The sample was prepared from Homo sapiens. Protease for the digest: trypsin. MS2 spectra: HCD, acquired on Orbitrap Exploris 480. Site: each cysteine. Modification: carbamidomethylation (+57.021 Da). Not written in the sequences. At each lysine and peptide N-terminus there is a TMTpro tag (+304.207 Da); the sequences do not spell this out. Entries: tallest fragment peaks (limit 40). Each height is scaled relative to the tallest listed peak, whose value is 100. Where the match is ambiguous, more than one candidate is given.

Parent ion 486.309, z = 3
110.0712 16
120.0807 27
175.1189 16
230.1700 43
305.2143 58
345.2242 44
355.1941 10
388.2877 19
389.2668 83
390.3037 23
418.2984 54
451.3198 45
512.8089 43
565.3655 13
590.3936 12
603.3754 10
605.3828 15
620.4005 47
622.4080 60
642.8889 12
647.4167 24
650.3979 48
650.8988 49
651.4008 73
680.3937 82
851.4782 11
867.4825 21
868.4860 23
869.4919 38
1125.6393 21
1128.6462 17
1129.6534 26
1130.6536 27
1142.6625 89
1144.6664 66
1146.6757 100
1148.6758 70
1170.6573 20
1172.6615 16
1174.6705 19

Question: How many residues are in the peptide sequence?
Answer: Residues: 7.

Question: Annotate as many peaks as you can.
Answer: imm. F (120.0807) | tag ion (305.2143) | y4²⁺ (389.2668) | a1 (390.3037) | b1 (418.2984) | y1 (451.3198) | b2 (565.3655) | y2-NH3 (590.3936) | y3-NH3 (647.4167) | b3 (680.3937)

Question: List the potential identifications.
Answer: IFDLGRK
ID confidence: fairly high

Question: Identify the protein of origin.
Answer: Ribosomal protein uL16-like (RPL10L, Q96L21), residues 33 to 39 (shared; other genes: 1).

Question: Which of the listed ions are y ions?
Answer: y1 and y4.

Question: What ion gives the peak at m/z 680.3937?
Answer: m/z: 680.3937 | Ion: b3 | Description: the first 3 residues (IFD), charge 1+

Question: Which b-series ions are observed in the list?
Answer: b1, b2 and b3.